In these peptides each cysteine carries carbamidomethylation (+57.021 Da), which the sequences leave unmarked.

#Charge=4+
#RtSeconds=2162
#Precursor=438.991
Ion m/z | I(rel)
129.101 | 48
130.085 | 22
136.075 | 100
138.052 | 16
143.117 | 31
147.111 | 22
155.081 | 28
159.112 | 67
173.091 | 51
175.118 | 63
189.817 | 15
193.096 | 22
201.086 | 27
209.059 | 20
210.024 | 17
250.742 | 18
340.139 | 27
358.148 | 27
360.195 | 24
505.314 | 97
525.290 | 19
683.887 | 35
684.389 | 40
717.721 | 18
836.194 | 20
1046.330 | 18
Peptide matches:
#1 AESVGYHPQVILAGRR 90%
Calculated mass: 1751.9431 Da
Explained intensity: 52%
Cleavages seen: 5 of 15
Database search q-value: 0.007
Taxon: Nitrospira moscoviensis
Ions assigned:
* 136.075 = immonium Y
* 505.314 = y9++
* 175.118 = y1
* 173.091 = a2
* 684.389 = y12++ 13C
* 683.887 = y12++
* 201.086 = b2
* 358.148 = internal-GYH
* 130.085 = y3+++

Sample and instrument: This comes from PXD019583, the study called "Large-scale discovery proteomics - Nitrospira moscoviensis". Sample organism: Nitrospira moscoviensis. Conditions of this sample: run type: fraction series; strain: M-1; genome: NZ_CP011801.1; material: cells; medium: NOB mineral salts medium with nitrite; setting: membrane bioreactor, steady state; extract: soluble protein fraction, high pH reversed-phase fractionated; fraction: high pH fraction 5. The protein sample was treated with trypsin for digestion. Which instrument? Q Exactive.